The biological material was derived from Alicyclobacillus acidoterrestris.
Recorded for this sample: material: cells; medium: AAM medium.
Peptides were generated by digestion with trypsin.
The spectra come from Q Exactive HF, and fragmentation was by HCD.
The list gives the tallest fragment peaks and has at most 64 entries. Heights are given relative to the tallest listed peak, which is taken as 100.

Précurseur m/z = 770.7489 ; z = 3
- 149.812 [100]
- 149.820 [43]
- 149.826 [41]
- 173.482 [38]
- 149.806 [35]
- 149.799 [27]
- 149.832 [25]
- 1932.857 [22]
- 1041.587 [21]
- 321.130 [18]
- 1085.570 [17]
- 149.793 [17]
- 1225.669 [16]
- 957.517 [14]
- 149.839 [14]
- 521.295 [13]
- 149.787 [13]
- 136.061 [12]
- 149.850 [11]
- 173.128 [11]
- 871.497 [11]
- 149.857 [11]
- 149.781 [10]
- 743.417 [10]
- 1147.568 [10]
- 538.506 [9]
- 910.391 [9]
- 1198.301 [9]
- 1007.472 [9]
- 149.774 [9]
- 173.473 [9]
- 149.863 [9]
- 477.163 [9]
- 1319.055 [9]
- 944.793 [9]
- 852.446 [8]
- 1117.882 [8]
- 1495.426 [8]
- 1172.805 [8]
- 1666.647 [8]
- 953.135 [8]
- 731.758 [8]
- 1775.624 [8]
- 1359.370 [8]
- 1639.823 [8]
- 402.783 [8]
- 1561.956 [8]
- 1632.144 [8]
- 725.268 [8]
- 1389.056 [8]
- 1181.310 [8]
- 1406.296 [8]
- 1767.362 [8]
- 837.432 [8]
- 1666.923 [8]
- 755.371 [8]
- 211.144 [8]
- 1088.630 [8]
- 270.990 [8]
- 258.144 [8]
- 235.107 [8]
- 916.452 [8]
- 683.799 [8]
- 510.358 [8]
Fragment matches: {"1041.587": "y9", "521.295": "y9(2+)", "1225.669": "y11", "743.417": "b6", "957.517": "b8", "1085.570": "b9"}
Possible peptides: {"RFQPITVDQPSPEEALEILK": "60%", "something unlisted": "40%"}
Precursor neutral mass: 2309.225 Da